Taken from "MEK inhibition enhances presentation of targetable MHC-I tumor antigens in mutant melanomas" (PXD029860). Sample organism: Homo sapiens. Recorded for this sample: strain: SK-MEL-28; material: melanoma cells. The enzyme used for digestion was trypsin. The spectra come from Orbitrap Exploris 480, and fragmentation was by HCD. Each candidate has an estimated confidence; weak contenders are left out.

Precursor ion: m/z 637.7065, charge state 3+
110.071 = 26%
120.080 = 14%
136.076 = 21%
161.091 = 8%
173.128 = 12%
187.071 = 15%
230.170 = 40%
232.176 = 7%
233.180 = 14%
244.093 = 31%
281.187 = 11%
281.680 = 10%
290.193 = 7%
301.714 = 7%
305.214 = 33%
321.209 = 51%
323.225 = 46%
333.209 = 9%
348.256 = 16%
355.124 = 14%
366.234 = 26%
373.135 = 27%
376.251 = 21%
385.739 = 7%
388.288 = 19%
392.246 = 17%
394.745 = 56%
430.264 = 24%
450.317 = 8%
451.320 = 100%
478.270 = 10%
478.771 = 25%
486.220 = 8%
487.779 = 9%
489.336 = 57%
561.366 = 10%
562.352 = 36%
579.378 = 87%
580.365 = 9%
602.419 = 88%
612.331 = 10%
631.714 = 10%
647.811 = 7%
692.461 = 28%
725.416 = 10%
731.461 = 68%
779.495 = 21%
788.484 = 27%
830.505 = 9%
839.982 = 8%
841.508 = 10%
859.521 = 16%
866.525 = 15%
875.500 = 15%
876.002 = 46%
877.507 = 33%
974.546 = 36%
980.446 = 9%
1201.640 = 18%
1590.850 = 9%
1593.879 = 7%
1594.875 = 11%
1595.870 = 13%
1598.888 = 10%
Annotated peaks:
451.320 y1 +K[TMTpro]
579.378 y2 +Q
290.193 y2++
692.461 y3 +L
779.495 y4 +S
866.525 y5 +S
376.251 b1 +[TMTpro]-A
489.336 b2 +I
602.419 b3 +I
731.461 b4 +E
788.484 b5 +G
859.521 b6 +A
974.546 b7 +D
561.366 y2-H2O
562.352 y2-NH3
281.680 y2-NH3++
841.508 b6-H2O
1201.640 b10-H2O
348.256 a1
187.071 internal-EG
244.093 internal-GAD
373.135 internal-EGAD
305.214 cleaved tag
Candidate sequences:
* [TMTpro]-AIIEGADASSLQK[TMTpro] [very strong]
Molecular formula: C71[13C]14H145N17[15N]4O27 | Monoisotopic mass: 1910.0970 Da | Precursor error: +0.4 ppm | Intensity explained: 52% | Bond coverage: 12 of 12 | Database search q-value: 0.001 | Taxon: Homo sapiens